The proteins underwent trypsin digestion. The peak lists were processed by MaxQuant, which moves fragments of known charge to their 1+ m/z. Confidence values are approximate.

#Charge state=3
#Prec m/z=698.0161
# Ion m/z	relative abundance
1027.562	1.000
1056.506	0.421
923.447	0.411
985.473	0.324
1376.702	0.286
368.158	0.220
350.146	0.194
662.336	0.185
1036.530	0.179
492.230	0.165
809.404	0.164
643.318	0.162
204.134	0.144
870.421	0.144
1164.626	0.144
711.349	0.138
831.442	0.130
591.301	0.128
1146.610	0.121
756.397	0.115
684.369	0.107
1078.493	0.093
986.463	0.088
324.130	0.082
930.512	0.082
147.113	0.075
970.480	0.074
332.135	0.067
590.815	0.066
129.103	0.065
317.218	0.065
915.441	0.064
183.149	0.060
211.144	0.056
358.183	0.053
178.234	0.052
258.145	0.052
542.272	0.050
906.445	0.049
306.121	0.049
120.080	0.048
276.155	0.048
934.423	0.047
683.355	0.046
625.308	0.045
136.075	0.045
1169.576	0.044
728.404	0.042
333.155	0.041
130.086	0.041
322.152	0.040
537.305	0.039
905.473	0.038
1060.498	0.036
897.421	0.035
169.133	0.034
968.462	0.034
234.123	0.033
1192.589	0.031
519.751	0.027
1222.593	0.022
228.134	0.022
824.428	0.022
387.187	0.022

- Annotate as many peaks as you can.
  147.113 -> y1+ | 276.155 -> y2+ | 492.230 -> y4+ | 591.301 -> y5+ | 662.336 -> y6+ | 809.404 -> y7+ | 923.447 -> y8+ | 1036.530 -> y9+ | 1222.593 -> y11+ | 358.183 -> b3+ | 542.272 -> b5+ | 643.318 -> b6+ | 756.397 -> b7+ | 985.473 -> b9+ | 1056.506 -> b10+ | 129.103 -> y1-H2O+ | 130.086 -> y1-NH3+ | 258.145 -> y2-H2O+ | 387.187 -> y3-H2O+ | 625.308 -> b6-H2O+ | 519.751 -> b10-H2O++ | 728.404 -> a7+ | 228.134 -> int. LN | 333.155 -> int. NFA | 120.080 -> imm F

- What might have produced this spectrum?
  SRNPSTLNDAINFAVSEEK, 99%

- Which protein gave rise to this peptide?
  Uncharacterized protein LOC113507701 (LOC113507701, A0A7E5X188, Trichoplusia ni), residues 167 to 185.

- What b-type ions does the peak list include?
  b3, b5, b6, b7, b9 and b10.